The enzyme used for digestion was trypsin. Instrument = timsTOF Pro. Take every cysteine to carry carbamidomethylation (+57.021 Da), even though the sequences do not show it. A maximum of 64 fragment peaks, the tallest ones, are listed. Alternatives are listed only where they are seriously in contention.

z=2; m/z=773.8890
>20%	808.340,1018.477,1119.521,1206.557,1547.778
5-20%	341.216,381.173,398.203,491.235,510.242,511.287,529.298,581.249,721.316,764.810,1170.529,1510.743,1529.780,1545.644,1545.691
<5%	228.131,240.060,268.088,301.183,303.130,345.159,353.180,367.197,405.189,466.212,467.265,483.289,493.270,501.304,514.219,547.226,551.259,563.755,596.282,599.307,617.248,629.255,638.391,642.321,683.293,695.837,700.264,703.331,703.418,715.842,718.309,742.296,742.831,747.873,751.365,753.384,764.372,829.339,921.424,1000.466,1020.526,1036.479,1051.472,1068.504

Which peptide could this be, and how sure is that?
GGILSTPLSSDENTR
Confidence: secure, 99%

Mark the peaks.
b(3) = 228.131; b(4) = 341.216; a(6) = 501.304; b(6)-H2O = 511.287; b(6) = 529.298; y(10)-H2O++ = 551.259; y(5)-NH3 = 617.248; y(6) = 721.316; y(7) = 808.340; y(8) = 921.424; y(9)-H2O = 1000.466; y(9) = 1018.477; y(10) = 1119.521; y(11) = 1206.557

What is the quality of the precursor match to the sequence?
Theory gives m/z 773.8890; the error is then 0.0 ppm.

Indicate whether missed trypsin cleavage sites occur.
No.